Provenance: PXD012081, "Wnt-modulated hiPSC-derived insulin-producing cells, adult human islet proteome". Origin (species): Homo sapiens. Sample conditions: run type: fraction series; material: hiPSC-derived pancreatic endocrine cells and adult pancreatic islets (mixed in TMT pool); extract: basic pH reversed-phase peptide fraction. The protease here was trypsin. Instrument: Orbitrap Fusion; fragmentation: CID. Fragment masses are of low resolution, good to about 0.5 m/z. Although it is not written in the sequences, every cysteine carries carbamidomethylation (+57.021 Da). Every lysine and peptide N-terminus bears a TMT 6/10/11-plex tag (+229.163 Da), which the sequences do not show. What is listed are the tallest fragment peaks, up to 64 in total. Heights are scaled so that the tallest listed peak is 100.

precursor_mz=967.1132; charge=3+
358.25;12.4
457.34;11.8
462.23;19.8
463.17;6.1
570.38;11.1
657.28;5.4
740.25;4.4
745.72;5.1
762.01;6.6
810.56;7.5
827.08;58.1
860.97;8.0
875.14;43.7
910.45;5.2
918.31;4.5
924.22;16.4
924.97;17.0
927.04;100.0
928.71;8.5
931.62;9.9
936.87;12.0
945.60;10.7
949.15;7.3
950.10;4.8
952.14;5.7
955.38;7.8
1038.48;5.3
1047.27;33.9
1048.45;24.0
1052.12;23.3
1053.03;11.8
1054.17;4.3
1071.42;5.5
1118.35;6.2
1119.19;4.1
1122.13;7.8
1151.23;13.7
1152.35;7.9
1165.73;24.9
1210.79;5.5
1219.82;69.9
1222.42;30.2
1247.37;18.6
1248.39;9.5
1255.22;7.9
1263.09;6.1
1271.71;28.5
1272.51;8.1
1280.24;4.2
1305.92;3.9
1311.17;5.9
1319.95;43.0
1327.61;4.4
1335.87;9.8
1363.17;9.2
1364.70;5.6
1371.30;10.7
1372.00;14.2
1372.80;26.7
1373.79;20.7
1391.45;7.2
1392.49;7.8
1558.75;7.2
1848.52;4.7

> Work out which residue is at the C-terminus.
Arginine [R].

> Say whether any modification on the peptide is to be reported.
No, there is none to report.

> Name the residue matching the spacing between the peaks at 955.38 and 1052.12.
A residue mass of 97.05, that of proline (P), matches the observed gap of 96.74.

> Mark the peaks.
462.23,y4
955.38,y8
1052.12,y9 +P
1151.23,y10 +V
1280.24,y11 +E
827.08,y14(2+) +SRE
927.04,y16(2+) +AE
1071.42,y19(2+) +SSD
1122.13,y20(2+) +T
1165.73,y21(2+) +S
1222.42,y22(2+) +I
1271.71,y23(2+) +V
358.25,b1 +Q
457.34,b2 +V
570.38,b3 +I
657.28,b4 +S
1047.27,b8
1247.37,b10 +AE
745.72,b12(2+) +SR
810.56,b13(2+) +E
875.14,b14(2+) +E
924.22,b15(2+) +V
1038.48,b17(2+) +PM
1219.82,b20(2+) +CSD
1255.22,b21(2+) +A
1319.95,b22(2+) +E
1363.17,b23(2+) +S
1391.45,y12-H2O
1392.49,y12-NH3
740.25,b5-H2O
463.17,y4+i
1048.45,b8+i
1053.03,y9+i
1152.35,y10+i
1248.39,b10+i

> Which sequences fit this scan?
QVISTSSDAESREEVPMCSDAESR
Match confidence: confident, 99%

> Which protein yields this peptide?
Constitutive coactivator of peroxisome proliferator-activated receptor gamma (FAM120B, Q96EK7), residues 327 to 350.